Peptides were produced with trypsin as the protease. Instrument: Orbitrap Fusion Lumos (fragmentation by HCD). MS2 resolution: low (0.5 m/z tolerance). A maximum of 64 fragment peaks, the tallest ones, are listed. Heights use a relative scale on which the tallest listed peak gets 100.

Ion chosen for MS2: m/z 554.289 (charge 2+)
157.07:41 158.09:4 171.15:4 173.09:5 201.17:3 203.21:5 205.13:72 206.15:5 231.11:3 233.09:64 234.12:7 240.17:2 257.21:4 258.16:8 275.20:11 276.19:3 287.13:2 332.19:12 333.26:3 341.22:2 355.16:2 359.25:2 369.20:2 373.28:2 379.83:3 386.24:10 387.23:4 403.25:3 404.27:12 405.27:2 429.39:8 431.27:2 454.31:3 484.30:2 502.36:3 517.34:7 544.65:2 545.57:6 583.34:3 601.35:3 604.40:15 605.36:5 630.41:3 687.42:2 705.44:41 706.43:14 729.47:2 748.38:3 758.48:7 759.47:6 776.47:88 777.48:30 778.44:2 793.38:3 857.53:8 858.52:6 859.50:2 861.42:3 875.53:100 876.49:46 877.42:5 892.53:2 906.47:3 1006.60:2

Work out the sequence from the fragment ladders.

Precursor neutral mass is 1106.563 Da (m/z 554.289, charge state 2+).

The y ladder begins at 19.018 (water plus a proton) and is read from the C-terminus:
y2 275.20: +256.18 = perhaps K/Q + K/Q
y3 404.27: +129.07 = E
y4 517.34: +113.07 = L/I
y5 604.40: +87.06 = S
y6 705.44: +101.04 = T
y7 776.47: +71.03 = A
y8 875.53: +99.06 = V
y9 1006.60: +131.07 = M
Gap between the last y ion and the whole peptide (MH+): 100.97 = T

In the b series, reading runs from the N-terminus and begins at a proton (1.007):
b2 233.09: +232.08 = a gap that fits C + E, or M + T (order open)
b3 332.19: +99.10 = V
b4 403.25: +71.06 = A

The steps fix TMVATSLE[256.18 Da], where a mass stands for residues that they leave open. I and L are not distinguished.

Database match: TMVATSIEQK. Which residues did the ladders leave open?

The gap of 256.18 is QK, calculated 256.154.
The whole peptide comes to 1106.564 Da, against 1106.563 measured.

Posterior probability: 99%
Marked peaks: y2 (275.20), y3 (404.27), y4 (517.34), y5 (604.40), y6 (705.44), y7 (776.47), y8 (875.53), y9 (1006.60), b2 (233.09), b3 (332.19), b4 (403.25), y2-H2O (257.21), y2-NH3 (258.16), y7-H2O (758.48), y8-H2O (857.53), y8-H2O(2+) (429.39), a2 (205.13), y3-H2O or b4-NH3 (386.24), y3 isotope (405.27), y5 isotope (605.36), y6 isotope (706.43), y7 isotope (777.48), y8 isotope (876.49)